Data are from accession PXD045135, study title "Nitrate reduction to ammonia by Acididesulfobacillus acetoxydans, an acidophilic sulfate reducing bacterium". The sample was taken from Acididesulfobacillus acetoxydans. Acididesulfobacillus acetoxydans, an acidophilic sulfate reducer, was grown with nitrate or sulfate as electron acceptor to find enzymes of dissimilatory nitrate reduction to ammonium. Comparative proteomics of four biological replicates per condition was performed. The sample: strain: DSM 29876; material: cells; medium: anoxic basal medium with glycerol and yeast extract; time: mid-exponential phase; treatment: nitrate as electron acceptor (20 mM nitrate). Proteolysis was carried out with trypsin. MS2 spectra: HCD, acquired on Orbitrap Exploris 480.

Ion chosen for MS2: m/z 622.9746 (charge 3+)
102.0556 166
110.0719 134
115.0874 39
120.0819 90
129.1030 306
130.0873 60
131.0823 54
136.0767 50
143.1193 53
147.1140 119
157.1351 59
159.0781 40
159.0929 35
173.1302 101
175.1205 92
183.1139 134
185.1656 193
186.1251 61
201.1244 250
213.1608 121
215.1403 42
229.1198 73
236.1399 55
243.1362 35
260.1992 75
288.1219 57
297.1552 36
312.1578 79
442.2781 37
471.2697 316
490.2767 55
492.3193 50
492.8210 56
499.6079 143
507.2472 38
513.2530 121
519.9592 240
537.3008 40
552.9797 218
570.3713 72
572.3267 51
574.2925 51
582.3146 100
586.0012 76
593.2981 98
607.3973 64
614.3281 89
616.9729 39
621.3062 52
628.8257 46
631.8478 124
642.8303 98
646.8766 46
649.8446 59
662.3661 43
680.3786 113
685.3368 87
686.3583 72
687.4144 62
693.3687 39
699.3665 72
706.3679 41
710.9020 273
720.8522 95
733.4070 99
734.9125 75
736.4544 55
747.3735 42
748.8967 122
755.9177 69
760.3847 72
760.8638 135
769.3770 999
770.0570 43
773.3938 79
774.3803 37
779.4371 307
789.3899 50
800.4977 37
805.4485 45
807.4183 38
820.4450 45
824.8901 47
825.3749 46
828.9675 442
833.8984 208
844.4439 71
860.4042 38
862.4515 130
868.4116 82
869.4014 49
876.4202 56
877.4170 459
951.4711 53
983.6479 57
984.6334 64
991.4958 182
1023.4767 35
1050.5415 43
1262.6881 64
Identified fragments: {"E immonium": 102.0556, "F immonium": 120.0819, "a2": 173.1302, "y1": 175.1205, "b2-H2O": 183.1139, "b2": 201.1244, "y4++": 236.1399, "b3-H2O": 312.1578, "y4": 471.2697, "y14+++": 513.2530, "y5": 572.3267, "precursor-H2O+++": 616.9729, "y11++": 621.3062, "y12++": 685.3368, "y6": 686.3583, "y13++": 720.8522, "y14-H2O++": 760.3847, "y14-NH3++": 760.8638, "y14++": 769.3770, "y7": 773.3938, "y15-H2O++": 824.8901, "y15-NH3++": 825.3749, "y15++": 833.8984, "y8": 844.4439, "y16-H2O++": 868.4116, "b8": 876.4202, "y16++": 877.4170, "y9": 991.4958, "b9": 1023.4767}
Top candidate: LSEPAQEVFASNTPAQR, carrying a sodium ion in place of a proton (+21.982 Da) at an undetermined site, 90%
Protein match: Sulphite reductase, subunit A (DEACI_4025, A0A8S0WIA2)